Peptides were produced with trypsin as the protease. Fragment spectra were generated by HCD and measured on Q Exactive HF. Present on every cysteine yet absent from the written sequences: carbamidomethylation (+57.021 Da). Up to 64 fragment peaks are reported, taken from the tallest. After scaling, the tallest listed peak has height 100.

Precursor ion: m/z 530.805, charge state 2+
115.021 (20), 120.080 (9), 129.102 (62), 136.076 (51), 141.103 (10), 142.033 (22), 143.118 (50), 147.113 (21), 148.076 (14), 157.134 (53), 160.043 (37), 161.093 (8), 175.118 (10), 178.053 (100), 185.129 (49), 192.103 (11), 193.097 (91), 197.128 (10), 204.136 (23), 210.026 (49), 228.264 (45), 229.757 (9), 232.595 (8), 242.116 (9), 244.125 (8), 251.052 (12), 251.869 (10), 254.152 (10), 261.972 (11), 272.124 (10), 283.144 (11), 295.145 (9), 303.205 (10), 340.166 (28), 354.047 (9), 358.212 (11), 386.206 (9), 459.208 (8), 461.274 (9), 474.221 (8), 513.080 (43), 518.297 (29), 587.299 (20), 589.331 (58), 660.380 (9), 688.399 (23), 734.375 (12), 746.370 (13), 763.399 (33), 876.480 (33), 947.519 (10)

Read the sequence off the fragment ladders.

Precursor record: m/z 530.805 | charge 2+ | neutral mass 1059.595 Da.

The y series is read from the C-terminus and starts from water plus a proton (19.018):
y1 147.113: +128.095 = K
y2 204.136: +57.023 = G
y3 303.205: +99.069 = V
y5 461.274: +158.069 = possibly A + S, or G + T (order not shown)
y6 518.297: +57.023 = G
y7 589.331: +71.034 = A
y8 688.399: +99.068 = V
y10 876.480: +188.081 = possibly G + M, or S + T (order not shown)
y11 947.519: +71.039 = A
Last y -> MH+ (whole peptide): 113.08 = L/I

The steps fix LA(188.081 Da)VAG(158.069 Da)VGK, where a mass stands for residues that they leave open. I and L are not distinguished.

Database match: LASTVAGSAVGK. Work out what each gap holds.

ST weighs 188.080, for the gap of 188.081.
SA weighs 158.069, for the gap of 158.069.
Whole peptide: calculated 1059.592 Da, measured 1059.595.

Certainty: secure
Peaks accounted for: 129.102 is y1-H2O, 147.113 is y1, 157.134 is a2, 185.129 is b2, 204.136 is y2, 254.152 is b3-H2O, 303.205 is y3, 461.274 is y5, 518.297 is y6, 589.331 is y7, 688.399 is y8, 876.480 is y10, 947.519 is y11